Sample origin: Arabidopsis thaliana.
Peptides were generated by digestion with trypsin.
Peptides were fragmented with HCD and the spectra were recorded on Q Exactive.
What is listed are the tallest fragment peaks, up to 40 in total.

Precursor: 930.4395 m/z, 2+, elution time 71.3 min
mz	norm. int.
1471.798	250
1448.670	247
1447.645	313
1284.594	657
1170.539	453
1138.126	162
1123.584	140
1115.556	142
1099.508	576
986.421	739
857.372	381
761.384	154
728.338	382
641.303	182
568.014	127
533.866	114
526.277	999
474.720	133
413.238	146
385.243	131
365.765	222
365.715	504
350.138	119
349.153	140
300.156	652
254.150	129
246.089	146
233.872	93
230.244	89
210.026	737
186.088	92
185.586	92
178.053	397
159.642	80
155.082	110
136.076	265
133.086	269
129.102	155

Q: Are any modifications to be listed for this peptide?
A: Yes, the following: deamidation on N12.

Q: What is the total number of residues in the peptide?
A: 16 residues long.

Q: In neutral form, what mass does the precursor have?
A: A neutral mass of 1858.864 Da follows from (m/z − 1.00728) × 2.

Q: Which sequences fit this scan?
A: ADLLYNAIEESN[+0.9840]GFFR
Confidence: very high

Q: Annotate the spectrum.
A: 136.076 [Y immonium] | 186.088 [NA internal] | 300.156 [b3] | 349.153 [YNA internal] | 385.243 [a4] | 413.238 [b4] | 526.277 [y4] | 641.303 [y5] | 728.338 [y6] | 761.384 [b7] | 857.372 [y7] | 986.421 [y8] | 1099.508 [y9] | 1170.539 [y10] | 1284.594 [y11] | 1447.645 [y12]

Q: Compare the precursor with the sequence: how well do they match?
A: The calculated m/z comes out at 930.4441, for an error of -5.0 ppm.